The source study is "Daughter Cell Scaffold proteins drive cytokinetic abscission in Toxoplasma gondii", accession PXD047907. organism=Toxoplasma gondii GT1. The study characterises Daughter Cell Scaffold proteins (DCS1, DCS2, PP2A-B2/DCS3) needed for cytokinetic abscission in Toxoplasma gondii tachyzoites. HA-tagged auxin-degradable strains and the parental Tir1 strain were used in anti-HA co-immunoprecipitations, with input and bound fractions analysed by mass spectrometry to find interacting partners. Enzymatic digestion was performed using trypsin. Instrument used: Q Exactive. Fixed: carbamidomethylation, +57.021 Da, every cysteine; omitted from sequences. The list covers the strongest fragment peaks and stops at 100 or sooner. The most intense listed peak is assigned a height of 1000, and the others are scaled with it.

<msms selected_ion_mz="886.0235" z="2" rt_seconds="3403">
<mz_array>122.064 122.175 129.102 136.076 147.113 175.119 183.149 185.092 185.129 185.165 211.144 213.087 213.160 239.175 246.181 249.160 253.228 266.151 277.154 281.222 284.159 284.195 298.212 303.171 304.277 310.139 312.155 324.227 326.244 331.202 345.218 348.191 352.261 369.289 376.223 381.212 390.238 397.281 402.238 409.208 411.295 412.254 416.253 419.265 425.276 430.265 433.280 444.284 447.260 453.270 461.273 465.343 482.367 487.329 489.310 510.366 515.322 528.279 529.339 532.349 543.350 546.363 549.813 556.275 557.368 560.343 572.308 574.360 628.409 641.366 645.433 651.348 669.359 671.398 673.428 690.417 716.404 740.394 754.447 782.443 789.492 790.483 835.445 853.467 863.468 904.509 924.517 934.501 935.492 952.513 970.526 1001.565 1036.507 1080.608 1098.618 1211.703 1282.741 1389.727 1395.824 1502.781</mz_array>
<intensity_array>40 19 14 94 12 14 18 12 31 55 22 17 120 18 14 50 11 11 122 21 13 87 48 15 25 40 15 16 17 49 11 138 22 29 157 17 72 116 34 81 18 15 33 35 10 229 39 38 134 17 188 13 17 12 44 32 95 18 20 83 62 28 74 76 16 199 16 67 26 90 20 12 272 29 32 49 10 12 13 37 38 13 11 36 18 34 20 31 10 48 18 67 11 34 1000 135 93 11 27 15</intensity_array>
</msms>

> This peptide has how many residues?
A total of 16 residues.

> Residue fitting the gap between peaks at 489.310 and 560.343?
Between the peaks lies a gap of 71.033, matching alanine (A), for which the residue mass is 71.037.

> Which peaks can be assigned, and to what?
  1098.62 y10
  669.36 internal-PPDVFL
  430.27 y4
  560.34 b5
  461.27 internal-LYLA
  376.22 b3
  348.19 internal-YLA
  1211.70 y11
  277.15 internal-LY
  213.16 b2
  136.08 immonium Y
  1282.74 y12
  532.35 a5
  409.21 internal-PPDV
  556.28 internal-PPDVF
  549.81 y10++
  390.24 internal-LYL
  1001.57 y9
  543.35 y5
  185.17 a2
  249.16 internal-LY-CO
  690.42 y6
  298.21 internal-LAL
  489.31 b4
  310.14 internal-PPD
  789.49 y7
  904.51 y8
  1080.61 y10-H2O
  673.43 b6
  185.13 internal-LA
  1395.82 y13
  211.14 internal-LP
  645.43 a6
  183.15 internal-LP-CO
  213.09 internal-PD
  572.31 internal-PDVFL
  312.16 internal-PDV
  412.25 y4-H2O
  129.10 y1-H2O
  246.18 y2
  284.16 internal-PSV
  185.09 internal-PS
  147.11 y1
  266.15 internal-PSV-H2O

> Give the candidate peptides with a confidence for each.
VLYLALPPDVFLPSVK [99%]

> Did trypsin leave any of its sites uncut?
No, none.

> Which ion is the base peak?
m/z 1098.618 is identified as y10, representing the last 10 residues (PPDVFLPSVK), charge 1+.

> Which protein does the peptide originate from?
Glucose-6-phosphate 1-dehydrogenase (TGGT1_278830, S7UZN8), residues 492 to 507.